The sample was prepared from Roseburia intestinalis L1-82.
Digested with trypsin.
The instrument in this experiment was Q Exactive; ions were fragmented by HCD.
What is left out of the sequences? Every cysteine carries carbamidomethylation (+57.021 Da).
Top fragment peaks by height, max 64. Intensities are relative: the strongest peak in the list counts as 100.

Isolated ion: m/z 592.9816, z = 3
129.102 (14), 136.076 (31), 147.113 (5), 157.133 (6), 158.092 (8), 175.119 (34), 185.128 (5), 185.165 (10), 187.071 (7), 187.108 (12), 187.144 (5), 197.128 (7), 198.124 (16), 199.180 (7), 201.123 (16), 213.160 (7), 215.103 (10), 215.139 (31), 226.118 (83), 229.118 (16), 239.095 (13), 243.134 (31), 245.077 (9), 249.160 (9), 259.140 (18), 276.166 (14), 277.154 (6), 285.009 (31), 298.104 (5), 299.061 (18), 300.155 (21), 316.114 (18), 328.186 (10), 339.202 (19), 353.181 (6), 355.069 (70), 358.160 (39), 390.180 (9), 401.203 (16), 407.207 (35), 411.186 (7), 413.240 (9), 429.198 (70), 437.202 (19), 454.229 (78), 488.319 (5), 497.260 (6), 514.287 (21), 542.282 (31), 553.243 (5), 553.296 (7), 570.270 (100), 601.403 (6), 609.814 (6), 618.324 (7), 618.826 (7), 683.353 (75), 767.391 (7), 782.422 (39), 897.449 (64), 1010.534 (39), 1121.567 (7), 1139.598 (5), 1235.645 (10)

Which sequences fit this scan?
LEDAIPQLDVLYMTR (confidence 99%)

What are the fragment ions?
175.12: y1 +R | 276.17: y2 +T | 407.21: y3 +M | 570.27: y4 +Y | 683.35: y5 +L | 782.42: y6 +V | 897.45: y7 +D | 1010.53: y8 +L | 1235.65: y10 +PQ | 618.32: y10++ | 243.13: b2 +LE | 358.16: b3 +D | 429.20: b4 +A | 542.28: b5 +I | 767.39: b7 +PQ | 158.09: y1-NH3 | 259.14: y2-NH3 | 390.18: y3-NH3 | 553.24: y4-NH3 | 497.26: y8-NH3++ | 1121.57: y9-NH3 | 609.81: y10-NH3++ | 411.19: b4-H2O | 215.14: a2 | 401.20: a4 | 514.29: a5 | 157.13: internal AI-CO | 185.13: internal AI | 185.17: internal VL-CO | 187.07: internal DA | 187.11: internal DV-CO | 198.12: internal PQ-CO | 201.12: internal LD-CO | 213.16: internal VL | 215.10: internal DV | 226.12: internal PQ | 229.12: internal LD | 245.08: internal ED | 249.16: internal LY-CO | 277.15: internal LY | 298.10: internal EDA-H2O | 300.16: internal DAI | 316.11: internal EDA | 328.19: internal LDV | 339.20: internal IPQ | 454.23: internal PQLD | 553.30: internal PQLDV | 136.08: imm Y | 618.83: y10++ isotope

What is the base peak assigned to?
The peak at m/z 570.270 comes from y4, that is, the last 4 residues (YMTR), charge 1+.

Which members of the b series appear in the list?
b2, b3, b4, b5 and b7.

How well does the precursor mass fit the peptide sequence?
We calculate m/z 592.9782, so the error is +5.7 ppm.

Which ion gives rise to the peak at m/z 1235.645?
The peak at m/z 1235.645 is assigned to y10, which represents the last 10 residues (PQLDVLYMTR), charge 1+.